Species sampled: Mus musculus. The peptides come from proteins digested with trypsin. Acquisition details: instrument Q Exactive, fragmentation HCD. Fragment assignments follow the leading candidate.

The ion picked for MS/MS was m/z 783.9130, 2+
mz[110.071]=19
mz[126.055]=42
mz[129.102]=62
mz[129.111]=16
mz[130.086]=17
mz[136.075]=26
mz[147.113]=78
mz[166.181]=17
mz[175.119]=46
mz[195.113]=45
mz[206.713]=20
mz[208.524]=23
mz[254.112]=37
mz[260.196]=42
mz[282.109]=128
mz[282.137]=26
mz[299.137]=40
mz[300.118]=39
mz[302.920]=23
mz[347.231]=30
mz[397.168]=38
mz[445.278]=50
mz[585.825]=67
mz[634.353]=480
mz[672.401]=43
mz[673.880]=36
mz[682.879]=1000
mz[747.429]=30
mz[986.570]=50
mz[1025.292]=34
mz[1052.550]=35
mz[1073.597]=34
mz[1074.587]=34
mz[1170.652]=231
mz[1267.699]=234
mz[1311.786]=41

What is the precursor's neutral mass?
(m/z − 1.00728) × 2 = 1565.811 Da.

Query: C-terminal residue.
Lysine, written K.

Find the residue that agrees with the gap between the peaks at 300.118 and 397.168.
It works out to 97.050, which fits proline (P) (residue mass 97.053).

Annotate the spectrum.
147.113: y1+, 260.196: y2+, 445.278: y4+, 672.401: y6+, 986.570: y9+, 1073.597: y10+, 1170.652: y11+, 585.825: y11++, 1267.699: y12+, 634.353: y12++, 682.879: y13++, 300.118: b3+, 397.168: b4+, 129.102: y1-H2O+, 130.086: y1-NH3+, 673.880: y13-H2O++, 282.109: b3-H2O+, 195.113: internal-PP

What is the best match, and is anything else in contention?
1. DSPPPSSNIVQGQIK 99%

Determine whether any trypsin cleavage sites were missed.
None.